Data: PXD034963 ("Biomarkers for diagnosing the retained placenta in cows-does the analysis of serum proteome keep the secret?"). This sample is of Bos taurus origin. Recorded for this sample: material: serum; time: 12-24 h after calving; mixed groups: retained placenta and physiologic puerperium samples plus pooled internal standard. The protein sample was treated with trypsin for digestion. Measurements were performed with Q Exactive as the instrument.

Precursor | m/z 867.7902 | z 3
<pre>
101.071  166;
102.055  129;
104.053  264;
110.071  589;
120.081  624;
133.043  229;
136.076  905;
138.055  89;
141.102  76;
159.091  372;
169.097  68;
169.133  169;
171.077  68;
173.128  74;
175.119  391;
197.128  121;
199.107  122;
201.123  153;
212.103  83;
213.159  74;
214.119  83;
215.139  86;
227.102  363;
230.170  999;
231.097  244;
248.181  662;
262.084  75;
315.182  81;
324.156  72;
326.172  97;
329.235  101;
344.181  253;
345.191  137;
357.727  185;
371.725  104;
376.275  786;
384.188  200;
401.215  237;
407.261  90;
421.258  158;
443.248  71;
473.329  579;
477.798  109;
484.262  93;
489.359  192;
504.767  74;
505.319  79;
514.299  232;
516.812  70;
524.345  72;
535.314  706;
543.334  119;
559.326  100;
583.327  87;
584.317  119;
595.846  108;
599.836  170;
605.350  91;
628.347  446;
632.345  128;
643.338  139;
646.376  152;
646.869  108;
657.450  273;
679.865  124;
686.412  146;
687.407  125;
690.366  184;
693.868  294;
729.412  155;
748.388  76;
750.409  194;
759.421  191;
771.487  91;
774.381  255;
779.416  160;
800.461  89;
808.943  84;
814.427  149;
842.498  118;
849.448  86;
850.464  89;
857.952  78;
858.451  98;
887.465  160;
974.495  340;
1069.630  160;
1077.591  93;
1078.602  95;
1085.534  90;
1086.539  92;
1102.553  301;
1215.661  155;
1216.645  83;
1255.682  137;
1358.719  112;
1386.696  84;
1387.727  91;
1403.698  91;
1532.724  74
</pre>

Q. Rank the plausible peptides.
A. (+229.16)-RENIVLDEGMLQSLMELPER
Assignment confidence: secure, 99%

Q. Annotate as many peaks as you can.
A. whole tag 230.170; b7(2+) 535.314; b9(2+) 628.347; y1 175.119; y8 974.495; y9 1102.553; b10(2+) 693.868; M immonium 104.053; y6 774.381; y3 401.215; y4 514.299; y3-17 384.188; b11(2+) 750.409; b8(2+) 599.836; Q immonium 101.071; b7 1069.630; y7 887.465; b5(2+) 421.258; y5 643.338; b9 1255.682; E immonium 102.055; b6(2+) 477.798; b4(2+) 371.725; b13(2+) isotope 858.451; y9-17 isotope 1086.539; y12 1403.698; y9-17 1085.534; b13-17(2+) 849.448; b3(2+) 315.182; b13(2+) 857.952

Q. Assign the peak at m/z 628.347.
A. m/z 628.347 represents b9(2+), namely the first 9 residues (RENIVLDEG), charge 2+.